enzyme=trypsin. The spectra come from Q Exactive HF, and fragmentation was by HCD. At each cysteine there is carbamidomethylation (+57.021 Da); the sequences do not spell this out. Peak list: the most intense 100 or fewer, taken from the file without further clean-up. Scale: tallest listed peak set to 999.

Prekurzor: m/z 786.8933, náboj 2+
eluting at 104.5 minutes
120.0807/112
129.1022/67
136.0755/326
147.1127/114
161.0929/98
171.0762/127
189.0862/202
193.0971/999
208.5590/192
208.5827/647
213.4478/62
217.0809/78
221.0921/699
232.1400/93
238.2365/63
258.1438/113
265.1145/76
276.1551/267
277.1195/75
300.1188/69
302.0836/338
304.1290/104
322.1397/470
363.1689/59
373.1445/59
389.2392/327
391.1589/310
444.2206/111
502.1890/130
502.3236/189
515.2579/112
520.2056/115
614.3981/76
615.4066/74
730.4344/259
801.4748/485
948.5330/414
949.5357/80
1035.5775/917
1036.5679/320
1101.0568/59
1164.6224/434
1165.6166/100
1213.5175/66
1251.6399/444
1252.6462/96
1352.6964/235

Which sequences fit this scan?
GYTSESFADLLLEK [99%]

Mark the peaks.
y1 147.1127, y2 276.1551, y3 389.2392, y4 502.3236, y6 730.4344, y7 801.4748, y8 948.5330, y9 1035.5775, y10 1164.6224, y11 1251.6399, y12 1352.6964, b2 221.0921, b3 322.1397, y1-H2O 129.1022, y2-H2O 258.1438, b3-H2O 304.1290, b4-H2O 391.1589, b5-H2O 520.2056, a2 193.0971, internal-TS-CO 161.0929, internal-TS-H2O 171.0762, internal-TS 189.0862, internal-SE 217.0809, imm. F 120.0807, imm. Y 136.0755, y8 iso1 949.5357, y10 iso1 1165.6166, y11 iso1 1252.6462

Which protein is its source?
Aspartate aminotransferase (BSQ49_01850, A0A3S6QM90, Liquorilactobacillus hordei), residues 335 to 348.

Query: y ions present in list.
y1, y2, y3, y4, y6, y7, y8, y9, y10, y11 and y12.

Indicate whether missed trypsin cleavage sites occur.
No missed sites.

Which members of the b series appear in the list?
b2 and b3.